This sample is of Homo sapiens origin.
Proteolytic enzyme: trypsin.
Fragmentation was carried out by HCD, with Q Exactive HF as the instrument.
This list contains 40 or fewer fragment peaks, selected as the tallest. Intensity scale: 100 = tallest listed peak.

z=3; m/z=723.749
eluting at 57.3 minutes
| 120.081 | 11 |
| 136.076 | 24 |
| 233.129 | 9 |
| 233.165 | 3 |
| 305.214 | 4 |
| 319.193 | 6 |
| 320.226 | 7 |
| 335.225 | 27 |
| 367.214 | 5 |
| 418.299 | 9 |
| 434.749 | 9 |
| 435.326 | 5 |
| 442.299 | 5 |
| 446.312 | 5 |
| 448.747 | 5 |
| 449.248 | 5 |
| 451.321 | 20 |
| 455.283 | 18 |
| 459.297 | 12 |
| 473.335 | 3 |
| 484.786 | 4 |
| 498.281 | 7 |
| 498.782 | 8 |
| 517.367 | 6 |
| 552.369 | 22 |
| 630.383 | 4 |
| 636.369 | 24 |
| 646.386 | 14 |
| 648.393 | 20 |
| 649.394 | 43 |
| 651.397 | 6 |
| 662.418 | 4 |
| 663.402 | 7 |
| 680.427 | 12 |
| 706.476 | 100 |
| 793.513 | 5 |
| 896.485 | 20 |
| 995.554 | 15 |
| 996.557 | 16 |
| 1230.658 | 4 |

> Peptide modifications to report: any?
Yes. To report: a TMTpro tag on the N-terminus, dioxidation on W2 and a TMTpro tag on K12.

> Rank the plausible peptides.
* (tmtpro)-IW(diox)PYVYAFLQTK(tmtpro) [high, 90%]

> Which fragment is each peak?
636.369 is b2, 136.076 is imm(Y), 552.369 is y2, 451.321 is y1, 896.485 is b4, 996.557 is b5 iso1, 995.554 is b5, 680.427 is y3, 120.081 is imm(F), 418.299 is b1, 663.402 is y3-NH3, 793.513 is y4, 662.418 is y3-H2O, 305.214 is tag ion

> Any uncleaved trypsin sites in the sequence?
Missed sites: 0.

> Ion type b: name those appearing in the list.
b1, b2, b4 and b5.

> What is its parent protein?
GTP:AMP phosphotransferase AK3, mitochondrial (AK3, Q9UIJ7), residues 204 to 215.